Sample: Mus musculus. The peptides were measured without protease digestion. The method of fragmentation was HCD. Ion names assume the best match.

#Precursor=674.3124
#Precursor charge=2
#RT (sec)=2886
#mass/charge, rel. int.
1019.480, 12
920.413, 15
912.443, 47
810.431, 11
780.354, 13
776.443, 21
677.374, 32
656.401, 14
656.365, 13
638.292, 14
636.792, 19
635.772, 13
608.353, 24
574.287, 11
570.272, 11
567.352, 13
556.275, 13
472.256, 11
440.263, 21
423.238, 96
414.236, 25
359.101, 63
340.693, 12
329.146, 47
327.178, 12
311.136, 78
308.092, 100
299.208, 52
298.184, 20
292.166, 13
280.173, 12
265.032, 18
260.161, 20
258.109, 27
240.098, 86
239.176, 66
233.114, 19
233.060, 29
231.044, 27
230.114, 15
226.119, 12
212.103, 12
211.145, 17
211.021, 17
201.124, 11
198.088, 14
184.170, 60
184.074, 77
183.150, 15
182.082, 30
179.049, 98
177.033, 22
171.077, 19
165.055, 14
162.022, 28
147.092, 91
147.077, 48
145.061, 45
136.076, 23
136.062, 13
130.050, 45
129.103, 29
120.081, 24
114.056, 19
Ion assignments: 182.082 y1, 920.413 y8, 1019.480 y9, 114.056 b1, 171.077 b2, 258.109 b3, 329.146 b4, 240.098 b3-H2O, 311.136 b4-H2O, 230.114 a3, 136.076 Imm-Y
Match: [+42.0106]-AGSAVDSANHLTY
How sure: 0.99
Modifications: acetylation on the N-terminus
Formula: C57H86N16O22
Error: -0.0 ppm
Matched intensity: 19%
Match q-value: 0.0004
Source protein: Tyrosine-protein kinase SYK (Syk, P48025)
Protein positions: 2-14
Observed mass: 1346.610 Da